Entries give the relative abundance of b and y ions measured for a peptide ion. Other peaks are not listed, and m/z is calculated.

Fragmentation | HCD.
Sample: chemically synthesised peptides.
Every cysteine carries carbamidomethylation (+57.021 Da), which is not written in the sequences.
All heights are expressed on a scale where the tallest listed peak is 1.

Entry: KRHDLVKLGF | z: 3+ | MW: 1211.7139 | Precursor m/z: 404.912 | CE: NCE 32
Ion m/z	rel_int	ion
166.086	1.00	y1
211.635	0.20	b3^2+
223.108	0.34	y2
269.148	0.31	b4^2+
285.203	0.11	b2
325.690	0.19	b5^2+
336.192	0.09	y3
375.224	0.11	b6^2+
422.262	0.11	b3
439.272	0.12	b7^2+
464.287	0.42	y4
464.766	0.09	y8^2+
495.814	0.12	b8^2+
524.325	0.12	b9^2+
537.289	0.26	b4
542.817	0.14	y9^2+
563.355	0.38	y5
650.373	0.20	b5
676.439	0.11	y6
749.442	0.43	b6
791.466	0.05	y7
877.537	0.09	b7

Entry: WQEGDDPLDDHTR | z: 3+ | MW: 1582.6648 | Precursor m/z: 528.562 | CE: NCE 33
Ion m/z	rel_int	ion
175.119	0.08	y1
207.116	0.03	y3^2+
264.630	0.04	y4^2+
276.167	0.11	y2
315.145	0.12	b2
322.143	0.04	y5^2+
378.685	0.04	y6^2+
413.226	0.28	y3
427.212	1.00	y7^2+
444.188	0.02	b3
484.725	0.13	y8^2+
528.253	0.25	y4
542.239	0.02	y9^2+
570.749	0.09	y10^2+
635.271	0.06	y11^2+
643.279	0.51	y5
731.263	0.05	b6
756.363	0.16	y6
853.416	0.32	y7
968.443	0.04	y8
1140.492	0.03	y10

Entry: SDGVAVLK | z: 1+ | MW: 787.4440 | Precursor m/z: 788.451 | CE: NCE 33
Ion m/z	rel_int	ion
147.113	0.25	y1
203.066	0.05	b2
260.088	0.36	b3
260.197	0.47	y2
359.156	0.39	b4
359.265	0.45	y3
430.193	1.00	b5
430.302	0.46	y4
529.262	0.49	b6
586.392	0.32	y6
642.346	0.10	b7
701.419	0.03	y7

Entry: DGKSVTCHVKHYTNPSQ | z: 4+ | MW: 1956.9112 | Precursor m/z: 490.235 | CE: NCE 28
Ion m/z	rel_int	ion
147.076	0.76	y1
234.108	0.05	y2
244.129	0.01	b5^2+
301.151	0.02	b3
331.161	0.05	y3
388.183	0.01	b4
443.198	0.07	b8^2+
445.204	0.04	y4
487.251	0.03	b5
492.732	0.04	b9^2+
505.245	0.08	b13^3+
543.260	1.00	b14^3+
556.779	0.02	b10^2+
575.611	0.28	b15^3+
588.299	0.04	b6
595.962	0.05	y15^3+
604.621	0.32	b16^3+
706.841	0.04	b12^2+
757.364	0.06	b13^2+
814.386	0.29	b14^2+

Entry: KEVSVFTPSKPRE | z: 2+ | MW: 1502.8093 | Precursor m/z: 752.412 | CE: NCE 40
Ion m/z	rel_int	ion
148.060	0.12	y1
258.145	0.32	b2
304.162	0.04	y2
357.213	0.30	b3
401.214	0.45	y3
407.725	0.04	y7^2+
444.245	0.11	b4
529.309	0.12	y4
543.314	0.09	b5
616.341	0.11	y5
690.382	0.04	b6
713.394	1.00	y6
814.442	0.46	y7
961.510	0.98	y8
1060.579	0.30	y9
1147.611	0.66	y10
1246.679	0.36	y11
1375.722	0.11	y12

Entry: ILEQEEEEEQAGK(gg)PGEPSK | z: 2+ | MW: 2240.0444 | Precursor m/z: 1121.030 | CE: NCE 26
Ion m/z	rel_int	ion
227.175	0.03	b2
331.198	0.29	y3
356.218	0.02	b3
460.240	0.02	y4
484.277	0.03	b4
517.262	0.02	y5
613.319	0.05	b5
614.314	1.00	y6
742.362	0.04	b6
856.452	0.05	y7
871.404	0.05	b7
913.474	0.18	y8
943.424	0.07	y16^2+
984.511	0.13	y9
1000.447	0.08	b8
1007.945	0.10	y17^2+
1064.487	0.07	y18^2+
1129.490	0.07	b9
1241.612	0.09	y11
1257.548	0.07	b10
1328.585	0.12	b11
1370.655	0.07	y12
1385.607	0.04	b12
1499.697	0.05	y13
1627.745	0.23	b13
1628.740	0.10	y14
1757.782	0.03	y15
1910.861	0.04	b16

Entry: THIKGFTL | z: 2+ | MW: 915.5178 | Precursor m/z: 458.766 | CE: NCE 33
Ion m/z	rel_int	ion
132.102	0.30	y1
233.150	0.34	y2
239.114	1.00	b2
342.695	0.06	b6^2+
352.198	0.31	b3
393.219	0.08	b7^2+
408.242	0.38	y7^2+
480.293	0.04	b4
537.314	0.08	b5
565.334	0.26	y5
678.419	0.38	y6
684.383	0.16	b6
785.430	0.08	b7

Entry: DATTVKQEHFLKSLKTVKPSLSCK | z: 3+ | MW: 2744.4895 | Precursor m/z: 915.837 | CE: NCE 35
Ion m/z	rel_int	ion
147.113	0.24	y1
187.071	0.32	b2
288.119	0.17	b3
307.143	0.34	y2
389.167	0.10	b4
394.175	0.28	y3
505.749	0.28	b9^2+
507.260	0.08	y4
579.283	0.07	b10^2+
635.825	0.08	b11^2+
691.344	1.00	y6
744.389	0.10	b7
819.439	0.36	y7
873.431	0.11	b8
918.508	0.10	y8
937.040	0.15	y16^2+
1001.561	0.10	y17^2+
1019.555	0.33	y9
1065.591	0.13	y18^2+
1129.638	0.19	y19^2+
1147.650	0.16	y10
1270.643	0.10	b11

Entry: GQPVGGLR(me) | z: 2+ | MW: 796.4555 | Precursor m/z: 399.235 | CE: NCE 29
Ion m/z	rel_int	ion
186.087	0.21	b2
189.135	0.05	y1
306.695	0.42	y6^2+
359.240	0.02	y3
382.208	0.01	b4
416.262	0.51	y4
515.330	0.23	y5
612.383	1.00	y6

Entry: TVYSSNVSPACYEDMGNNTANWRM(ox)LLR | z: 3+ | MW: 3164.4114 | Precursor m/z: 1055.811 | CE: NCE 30
Ion m/z	rel_int	ion
175.119	0.24	y1
201.123	1.00	b2
364.187	0.27	b3
652.294	0.10	b6
751.362	0.24	b7
796.893	0.49	y13^2+
838.394	0.04	b8
854.406	0.14	y14^2+
918.928	0.10	y15^2+
935.447	0.04	b9
1000.459	0.04	y16^2+
1080.475	0.08	y17^2+
1115.993	0.04	y18^2+
1164.520	0.80	y19^2+
1166.515	0.16	b11
1208.036	0.92	y20^2+
1257.570	0.22	y21^2+
1314.591	0.14	y22^2+
1358.107	0.04	y23^2+
1401.623	0.16	y24^2+

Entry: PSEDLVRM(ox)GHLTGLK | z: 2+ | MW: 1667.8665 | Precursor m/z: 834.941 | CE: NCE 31
Ion m/z	rel_int	ion
147.113	0.38	y1
185.092	0.08	b2
260.197	0.15	y2
314.135	0.14	b3
317.218	0.61	y3
418.266	1.00	y4
429.162	0.36	b4
531.350	0.33	y5
542.246	0.24	b5
569.769	0.32	b10^2+
620.863	0.37	y11^2+
626.311	0.35	b11^2+
641.314	0.10	b6
676.835	0.28	b12^2+
678.377	0.20	y12^2+
705.346	0.99	b13^2+
725.430	0.13	y7
761.888	0.71	b14^2+
786.414	0.18	y14^2+
797.415	0.19	b7
872.466	0.08	y8
1001.472	0.08	b9
1028.567	0.14	y9
1138.531	0.22	b10
1240.719	0.10	y11
1251.615	0.32	b11
1352.663	0.11	b12

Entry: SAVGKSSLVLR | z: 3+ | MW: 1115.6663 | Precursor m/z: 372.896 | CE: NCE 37
Ion m/z	rel_int	ion
159.076	0.19	b2
175.119	0.38	y1
258.145	0.01	b3
288.203	0.18	y2
387.271	0.23	y3
401.761	0.03	y7^2+
430.272	0.03	y8^2+
500.355	0.12	y4
587.388	0.30	y5
674.420	1.00	y6
802.515	0.05	y7
859.536	0.21	y8

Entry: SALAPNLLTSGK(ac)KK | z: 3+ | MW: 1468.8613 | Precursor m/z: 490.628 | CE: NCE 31
Ion m/z	rel_int	ion
147.113	0.03	y1
159.076	0.20	b2
272.160	0.16	b3
275.208	0.03	y2
343.198	0.03	b4
345.711	0.01	y6^2+
402.253	0.01	y7^2+
458.795	0.02	y8^2+
502.335	0.04	y4
515.816	0.07	y9^2+
554.293	0.01	b6
564.343	1.00	y10^2+
589.367	0.10	y5
599.861	0.31	y11^2+
656.403	0.07	y12^2+
690.414	0.28	y6
803.499	0.19	y7
916.583	0.09	y8
1030.625	0.07	y9
1127.678	0.04	y10

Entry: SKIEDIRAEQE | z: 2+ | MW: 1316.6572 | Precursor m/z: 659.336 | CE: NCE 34
Ion m/z	rel_int	ion
216.134	0.79	b2
329.218	0.37	b3
458.261	0.08	b4
573.288	0.10	b5
615.820	0.10	y10^2+
632.300	0.45	y5
686.372	0.02	b6
745.384	0.47	y6
860.411	0.50	y7
989.453	1.00	y8
1102.537	0.90	y9